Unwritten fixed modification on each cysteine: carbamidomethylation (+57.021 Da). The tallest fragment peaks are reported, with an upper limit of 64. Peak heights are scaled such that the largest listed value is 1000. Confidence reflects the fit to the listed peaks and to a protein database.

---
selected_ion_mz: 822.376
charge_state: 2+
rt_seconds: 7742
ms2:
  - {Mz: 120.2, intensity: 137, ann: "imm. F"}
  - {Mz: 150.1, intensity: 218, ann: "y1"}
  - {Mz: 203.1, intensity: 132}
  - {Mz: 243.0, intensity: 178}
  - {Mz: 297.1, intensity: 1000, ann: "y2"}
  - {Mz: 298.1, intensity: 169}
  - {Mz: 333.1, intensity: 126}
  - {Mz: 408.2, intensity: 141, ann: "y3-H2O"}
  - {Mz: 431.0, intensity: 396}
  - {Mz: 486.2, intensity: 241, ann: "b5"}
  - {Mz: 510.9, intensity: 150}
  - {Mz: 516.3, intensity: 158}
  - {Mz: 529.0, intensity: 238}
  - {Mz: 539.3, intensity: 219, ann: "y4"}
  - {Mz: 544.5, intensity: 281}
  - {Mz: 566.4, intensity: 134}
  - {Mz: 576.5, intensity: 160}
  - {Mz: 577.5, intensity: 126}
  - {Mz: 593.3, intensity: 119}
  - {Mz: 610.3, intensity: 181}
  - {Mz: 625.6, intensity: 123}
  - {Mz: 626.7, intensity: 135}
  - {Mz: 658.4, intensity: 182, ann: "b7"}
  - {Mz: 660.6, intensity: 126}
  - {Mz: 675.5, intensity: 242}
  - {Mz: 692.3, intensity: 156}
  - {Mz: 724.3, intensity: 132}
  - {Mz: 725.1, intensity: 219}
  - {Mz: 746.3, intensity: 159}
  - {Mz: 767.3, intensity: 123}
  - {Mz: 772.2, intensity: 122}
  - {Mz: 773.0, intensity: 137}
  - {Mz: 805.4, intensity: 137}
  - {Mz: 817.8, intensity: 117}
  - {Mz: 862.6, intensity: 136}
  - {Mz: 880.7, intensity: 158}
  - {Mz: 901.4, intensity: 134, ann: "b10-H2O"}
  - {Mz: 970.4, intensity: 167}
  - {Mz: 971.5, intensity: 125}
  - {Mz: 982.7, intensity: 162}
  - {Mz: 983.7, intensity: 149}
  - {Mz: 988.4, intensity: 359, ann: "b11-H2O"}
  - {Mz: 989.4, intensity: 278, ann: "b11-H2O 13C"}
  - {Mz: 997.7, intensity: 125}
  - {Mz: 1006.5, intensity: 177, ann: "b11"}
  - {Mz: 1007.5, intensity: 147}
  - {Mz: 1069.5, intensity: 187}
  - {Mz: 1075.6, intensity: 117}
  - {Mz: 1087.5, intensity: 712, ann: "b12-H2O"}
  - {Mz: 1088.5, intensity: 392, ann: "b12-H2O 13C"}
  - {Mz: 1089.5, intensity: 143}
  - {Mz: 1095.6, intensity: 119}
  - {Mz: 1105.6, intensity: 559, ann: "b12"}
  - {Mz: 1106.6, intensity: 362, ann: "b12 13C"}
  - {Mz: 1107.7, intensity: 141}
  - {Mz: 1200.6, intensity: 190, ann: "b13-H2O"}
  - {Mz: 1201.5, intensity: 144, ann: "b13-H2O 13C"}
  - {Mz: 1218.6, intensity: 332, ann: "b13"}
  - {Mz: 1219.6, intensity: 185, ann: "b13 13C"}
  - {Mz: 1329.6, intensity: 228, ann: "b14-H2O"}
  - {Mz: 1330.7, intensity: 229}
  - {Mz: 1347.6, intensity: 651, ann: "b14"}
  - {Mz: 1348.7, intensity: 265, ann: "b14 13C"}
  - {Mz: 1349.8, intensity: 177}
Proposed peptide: VGDTLGDSSSSVLEFM
Probability: 99%
Molecular formula: C69H110N16O28S | Intensity explained: 51% | Bond coverage: 7 of 15 | From protein: Bromodomain-containing protein 9 (BRD9, Q9H8M2) | Location: 475-490 | Neutral mass: 1642.737 Da | Residues whose order the peaks leave open: V1-L5, G6-D7

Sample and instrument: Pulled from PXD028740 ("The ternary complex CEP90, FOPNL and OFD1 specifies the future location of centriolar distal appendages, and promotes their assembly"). Sample origin: Homo sapiens. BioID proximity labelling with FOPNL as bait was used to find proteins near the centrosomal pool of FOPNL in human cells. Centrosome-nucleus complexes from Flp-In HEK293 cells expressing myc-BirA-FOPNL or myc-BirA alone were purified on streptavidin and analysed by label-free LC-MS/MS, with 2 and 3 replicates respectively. Sample conditions: strain: HEK293 Flp-In T-REx; material: centrosome-nucleus complexes; extract: streptavidin pull-down (BioID). Protease used: trypsin. Precursors were fragmented using CID; instrument: Orbitrap Fusion. The fragment scans are low resolution (about ±0.5 m/z).